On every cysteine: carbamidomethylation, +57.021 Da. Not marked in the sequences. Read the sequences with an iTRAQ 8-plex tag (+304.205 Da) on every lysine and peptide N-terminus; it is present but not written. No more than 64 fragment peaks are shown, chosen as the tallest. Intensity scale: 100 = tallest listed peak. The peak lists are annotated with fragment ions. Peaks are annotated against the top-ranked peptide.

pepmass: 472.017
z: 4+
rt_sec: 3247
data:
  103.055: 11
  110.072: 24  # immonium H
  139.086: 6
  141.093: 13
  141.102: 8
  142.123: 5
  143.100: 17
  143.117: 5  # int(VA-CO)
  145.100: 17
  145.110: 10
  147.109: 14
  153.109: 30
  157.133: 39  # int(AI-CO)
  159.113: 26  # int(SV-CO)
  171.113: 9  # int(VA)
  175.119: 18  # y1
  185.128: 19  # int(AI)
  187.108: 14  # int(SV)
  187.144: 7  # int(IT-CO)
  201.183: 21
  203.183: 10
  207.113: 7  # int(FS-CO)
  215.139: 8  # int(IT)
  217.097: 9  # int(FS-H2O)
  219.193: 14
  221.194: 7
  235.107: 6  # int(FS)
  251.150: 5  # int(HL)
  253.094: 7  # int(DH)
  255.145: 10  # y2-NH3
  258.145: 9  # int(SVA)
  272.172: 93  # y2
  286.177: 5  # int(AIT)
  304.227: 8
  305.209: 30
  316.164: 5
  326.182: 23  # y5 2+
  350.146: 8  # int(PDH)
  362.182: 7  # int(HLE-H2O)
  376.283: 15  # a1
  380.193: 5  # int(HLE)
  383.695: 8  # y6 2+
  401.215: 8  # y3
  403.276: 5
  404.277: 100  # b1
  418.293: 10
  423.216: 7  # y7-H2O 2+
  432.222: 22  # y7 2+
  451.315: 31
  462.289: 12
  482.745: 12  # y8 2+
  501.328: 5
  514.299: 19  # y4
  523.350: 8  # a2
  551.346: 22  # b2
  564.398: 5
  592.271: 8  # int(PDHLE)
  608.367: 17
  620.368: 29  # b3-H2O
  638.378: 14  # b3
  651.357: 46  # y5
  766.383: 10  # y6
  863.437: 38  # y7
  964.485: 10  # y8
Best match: VFSVAITPDHLEPR
Estimated confidence: 99%
Modifications: only the fixed ones
Calculated monoisotopic mass: 1884.0412 Da
Backbone bonds with an ion: 11 of 13
Source protein: Collagen alpha-1(VI) chain (COL6A1, P12109)
Position in protein: 186-199
Residues whose order the peaks leave open: V4-I6

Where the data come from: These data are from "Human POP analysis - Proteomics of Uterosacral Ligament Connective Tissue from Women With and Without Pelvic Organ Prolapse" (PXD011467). Biological source: Homo sapiens. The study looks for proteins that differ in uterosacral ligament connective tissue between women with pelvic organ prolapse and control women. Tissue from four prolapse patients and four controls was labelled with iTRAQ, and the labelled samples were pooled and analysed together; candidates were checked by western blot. Conditions of this sample: material: uterosacral ligament connective tissue. The peptides result from digestion with trypsin. Instrument for these spectra: Q Exactive.